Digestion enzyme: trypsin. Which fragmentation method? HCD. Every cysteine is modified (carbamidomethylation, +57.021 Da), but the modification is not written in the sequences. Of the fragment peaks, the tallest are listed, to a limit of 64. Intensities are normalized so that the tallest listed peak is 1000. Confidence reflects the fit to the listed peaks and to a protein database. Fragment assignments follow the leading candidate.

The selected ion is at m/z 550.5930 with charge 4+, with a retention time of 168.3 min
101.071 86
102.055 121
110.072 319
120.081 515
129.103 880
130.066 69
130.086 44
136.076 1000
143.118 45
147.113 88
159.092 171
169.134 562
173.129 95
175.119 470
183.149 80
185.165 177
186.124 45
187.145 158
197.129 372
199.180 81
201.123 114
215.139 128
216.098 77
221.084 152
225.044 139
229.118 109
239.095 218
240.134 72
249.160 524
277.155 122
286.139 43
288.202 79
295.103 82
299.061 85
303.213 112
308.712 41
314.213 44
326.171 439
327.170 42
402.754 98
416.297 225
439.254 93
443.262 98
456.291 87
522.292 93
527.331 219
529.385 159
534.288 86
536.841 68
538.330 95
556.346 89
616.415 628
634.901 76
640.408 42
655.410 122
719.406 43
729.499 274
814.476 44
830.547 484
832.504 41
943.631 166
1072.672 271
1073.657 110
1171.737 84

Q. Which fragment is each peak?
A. y1 +R (175.119); y2 +K (303.213); y3 +L (416.297); y4 +L (529.385); y5 +S (616.415); y5(2+) (308.712); y6 +I (729.499); y7 +T (830.547); y8 +I (943.631); y9 +E (1072.672); y9(2+) (536.841); y10 +V (1171.737); y11(2+) +P (634.901); b2 +YI (277.155); b4 +KE (534.288); b6 +GK (719.406); b7 +I (832.504); b7-H2O (814.476); a2 (249.160); VP-CO internal (169.134); IS-CO internal (173.129); GK internal (186.124); IT-CO internal (187.145); VP internal (197.129); IS internal (201.123); IT internal (215.139); VE internal (229.118); PVE internal (326.171); PVEI internal (439.254); KEGK internal (443.262); E immonium (102.055); Y immonium (136.076)

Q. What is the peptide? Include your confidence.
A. YIKEGKIVPVEITISLLKR (99%)

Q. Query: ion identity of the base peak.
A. The signal at m/z 136.076 is annotated Y immonium: the immonium ion of tyrosine.